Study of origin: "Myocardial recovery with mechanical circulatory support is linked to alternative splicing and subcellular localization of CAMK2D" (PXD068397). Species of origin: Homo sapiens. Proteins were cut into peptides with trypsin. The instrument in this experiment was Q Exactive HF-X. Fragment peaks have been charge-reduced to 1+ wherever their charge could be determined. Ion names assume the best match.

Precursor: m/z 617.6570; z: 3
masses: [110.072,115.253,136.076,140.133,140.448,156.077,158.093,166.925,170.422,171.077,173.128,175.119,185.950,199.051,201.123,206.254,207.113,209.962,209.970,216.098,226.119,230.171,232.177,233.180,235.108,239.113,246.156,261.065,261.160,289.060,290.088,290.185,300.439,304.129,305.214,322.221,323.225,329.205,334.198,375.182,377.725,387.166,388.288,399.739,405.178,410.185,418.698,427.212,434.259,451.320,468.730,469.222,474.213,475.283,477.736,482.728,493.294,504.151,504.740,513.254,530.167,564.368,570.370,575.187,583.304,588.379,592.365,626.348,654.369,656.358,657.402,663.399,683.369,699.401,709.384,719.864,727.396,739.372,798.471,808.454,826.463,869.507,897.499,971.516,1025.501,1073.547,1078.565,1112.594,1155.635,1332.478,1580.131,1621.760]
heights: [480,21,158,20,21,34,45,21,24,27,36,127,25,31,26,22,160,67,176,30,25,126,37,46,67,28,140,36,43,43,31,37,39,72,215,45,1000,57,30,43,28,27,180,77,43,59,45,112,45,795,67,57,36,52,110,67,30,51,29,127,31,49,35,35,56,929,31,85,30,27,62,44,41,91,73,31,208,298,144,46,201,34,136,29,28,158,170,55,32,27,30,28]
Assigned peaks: [(451.320, "y1 +K(tmtpro)"), (588.379, "y2 +H"), (739.372, "y3 +C(triox)"), (427.212, "y4^2 +N"), (477.736, "y5^2 +T"), (1025.501, "y6 +A"), (513.254, "y6^2"), (626.348, "b3 +(tmtpro)-AYS"), (727.396, "b4 +T"), (826.463, "b5 +V"), (897.499, "b6 +A"), (1112.594, "b8 +TN"), (570.370, "y2-H2O"), (418.698, "y4-NH3^2"), (468.730, "y5-H2O^2"), (469.222, "y5-NH3^2"), (504.740, "y6-NH3^2"), (709.384, "b4-H2O"), (808.454, "b5-H2O"), (699.401, "a4"), (798.471, "a5"), (869.507, "a6"), (173.128, "int TV-CO"), (201.123, "int TV"), (216.098, "int TN"), (261.065, "int C(triox)H-CO"), (289.060, "int C(triox)H"), (504.151, "int TNC(triox)H"), (110.072, "imm H"), (136.076, "imm Y"), (305.214, "cleaved tag")]
Best hit: (tmtpro)-AYSTVATNC(triox)HK(tmtpro)
Confidence in the match: 90%
Molecular formula: C66[13C]14H129N17[15N]4O26S | Theoretical neutral mass: 1849.9489 Da | Precursor mass error: +0.1 ppm | Share of listed intensity explained: 53% | Protein's organism: Homo sapiens